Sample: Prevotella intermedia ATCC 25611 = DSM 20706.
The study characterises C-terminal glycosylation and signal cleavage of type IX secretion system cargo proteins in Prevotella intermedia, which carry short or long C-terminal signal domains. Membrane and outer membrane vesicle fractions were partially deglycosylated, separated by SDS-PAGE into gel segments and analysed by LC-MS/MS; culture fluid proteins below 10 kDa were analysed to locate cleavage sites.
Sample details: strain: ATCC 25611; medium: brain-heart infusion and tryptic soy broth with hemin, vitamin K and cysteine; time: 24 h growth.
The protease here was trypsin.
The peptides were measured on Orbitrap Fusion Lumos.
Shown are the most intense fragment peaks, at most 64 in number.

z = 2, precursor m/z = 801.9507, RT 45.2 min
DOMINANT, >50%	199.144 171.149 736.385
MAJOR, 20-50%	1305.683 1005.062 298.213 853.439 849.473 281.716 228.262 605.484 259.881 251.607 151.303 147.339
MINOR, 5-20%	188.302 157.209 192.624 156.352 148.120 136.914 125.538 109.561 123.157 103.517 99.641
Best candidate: VVVVEDLISTGGSSLK
Conf.: 90%
PTMs: none; Elemental formula: C70H123N17O25; Error: -0.5 ppm; Explained intensity: 44%; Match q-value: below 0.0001; From protein: Orotate phosphoribosyltransferase (pyrE, A0A2G9IHA2); Residues whose order the peaks leave open: V4-L7, S9-K16
Assignments: 199.14 b2 | 171.15 a2 | 736.39 y8 | 1305.68 y13 | 298.21 b3 | 849.47 y9